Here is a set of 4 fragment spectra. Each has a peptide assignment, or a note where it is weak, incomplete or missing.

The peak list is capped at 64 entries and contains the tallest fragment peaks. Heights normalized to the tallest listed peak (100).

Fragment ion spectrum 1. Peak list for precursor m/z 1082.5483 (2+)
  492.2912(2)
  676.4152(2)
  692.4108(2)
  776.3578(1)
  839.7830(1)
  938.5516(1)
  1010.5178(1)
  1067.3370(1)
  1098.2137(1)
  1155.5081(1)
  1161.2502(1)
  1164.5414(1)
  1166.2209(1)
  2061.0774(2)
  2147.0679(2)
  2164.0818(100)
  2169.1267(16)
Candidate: LGALHSIVFAGFSAESLC(+57.02)ER (0.60)
Fragment ions: 492.2912 b5, 692.4108 b7, 938.5516 b9, 1155.5081 y10, 2164.0818 prec

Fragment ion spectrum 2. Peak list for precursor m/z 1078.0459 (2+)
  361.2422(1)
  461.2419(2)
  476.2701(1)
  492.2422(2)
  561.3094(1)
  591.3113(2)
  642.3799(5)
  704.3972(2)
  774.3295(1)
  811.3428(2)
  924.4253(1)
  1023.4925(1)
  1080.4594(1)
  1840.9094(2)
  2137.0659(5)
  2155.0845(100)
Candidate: TYNIVLGSGQVVLGM(+15.99)DM(+15.99)GLR (0.90)
Fragment ions: 492.2422 b4, 591.3113 b5, 704.3972 b6, 811.3428 y7, 924.4253 y8, 1023.4925 y9, 2155.0845 prec

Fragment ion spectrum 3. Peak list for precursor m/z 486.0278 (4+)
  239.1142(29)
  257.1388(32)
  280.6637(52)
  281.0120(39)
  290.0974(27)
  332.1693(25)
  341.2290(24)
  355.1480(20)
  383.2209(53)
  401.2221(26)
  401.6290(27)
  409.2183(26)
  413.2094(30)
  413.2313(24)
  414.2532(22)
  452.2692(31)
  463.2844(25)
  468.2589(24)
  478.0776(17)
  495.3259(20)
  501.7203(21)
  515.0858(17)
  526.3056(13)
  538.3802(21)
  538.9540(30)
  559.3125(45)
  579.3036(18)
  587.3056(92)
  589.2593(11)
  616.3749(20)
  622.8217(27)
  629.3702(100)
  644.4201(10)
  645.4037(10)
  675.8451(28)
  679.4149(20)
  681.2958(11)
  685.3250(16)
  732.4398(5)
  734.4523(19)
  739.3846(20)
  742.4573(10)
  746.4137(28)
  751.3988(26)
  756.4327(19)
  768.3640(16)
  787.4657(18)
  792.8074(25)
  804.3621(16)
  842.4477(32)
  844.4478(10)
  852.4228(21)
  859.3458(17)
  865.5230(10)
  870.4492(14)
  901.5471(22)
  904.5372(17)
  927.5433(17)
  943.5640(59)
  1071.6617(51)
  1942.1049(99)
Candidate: RPFWPWKGLEIISRR (0.90)
Fragment ions: 383.2209 b3-H2O, 401.2221 b3, 452.2692 y11³⁺, 463.2844 y8-H2O²⁺, 559.3125 a4, 587.3056 b4, 629.3702 y10²⁺, 644.4201 y5, 756.4327 y6-NH3, 842.4477 a6, 852.4228 b6-H2O, 870.4492 b6, 943.5640 y8, 1071.6617 y9

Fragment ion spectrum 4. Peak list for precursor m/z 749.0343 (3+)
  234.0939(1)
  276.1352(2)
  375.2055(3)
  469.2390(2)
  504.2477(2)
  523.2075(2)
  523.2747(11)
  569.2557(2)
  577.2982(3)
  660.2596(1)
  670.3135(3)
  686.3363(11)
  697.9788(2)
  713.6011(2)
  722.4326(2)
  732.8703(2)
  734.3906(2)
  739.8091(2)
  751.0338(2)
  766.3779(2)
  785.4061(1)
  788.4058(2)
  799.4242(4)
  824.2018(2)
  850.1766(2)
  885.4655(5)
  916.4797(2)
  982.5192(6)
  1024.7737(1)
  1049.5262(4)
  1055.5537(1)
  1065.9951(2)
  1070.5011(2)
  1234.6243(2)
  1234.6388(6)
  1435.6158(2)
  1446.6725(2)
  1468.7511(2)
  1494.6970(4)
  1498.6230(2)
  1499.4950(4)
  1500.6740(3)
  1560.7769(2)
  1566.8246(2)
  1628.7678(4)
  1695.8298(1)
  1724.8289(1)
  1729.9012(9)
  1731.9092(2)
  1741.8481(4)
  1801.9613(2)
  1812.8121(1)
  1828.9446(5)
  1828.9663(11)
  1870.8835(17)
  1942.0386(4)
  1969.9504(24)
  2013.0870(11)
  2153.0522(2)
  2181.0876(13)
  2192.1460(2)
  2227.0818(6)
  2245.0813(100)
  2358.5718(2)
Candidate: M(+15.99)KVELC(+57.02)SFSGYKIYPGHGR (0.99)
Fragment ions: 276.1352 b2, 375.2055 b3, 504.2477 b4, 523.2747 y5, 569.2557 b10-H2O²⁺, 686.3363 y6, 799.4242 y7, 1049.5262 y18²⁺, 1234.6388 y11, 1446.6725 b12, 1468.7511 y13, 1628.7678 y14, 1724.8289 y15-NH3, 1741.8481 y15, 1870.8835 y16, 1969.9504 y17, 2245.0813 prec

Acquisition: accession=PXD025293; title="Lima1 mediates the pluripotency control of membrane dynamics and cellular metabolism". The sample was taken from Mus musculus. The study examines the role of Lima1 in mouse embryos and pluripotent stem cells, including its control by the naive pluripotency circuit and its function in membrane blebbing and mitochondrial energetics. This proteomics dataset identifies potential Lima1 interactors by proximity-dependent biotinylation followed by enrichment of biotinylated peptides. Digestion enzyme: trypsin. Analysis was carried out on timsTOF Pro. Fragment peaks have been charge-reduced to 1+ wherever their charge could be determined.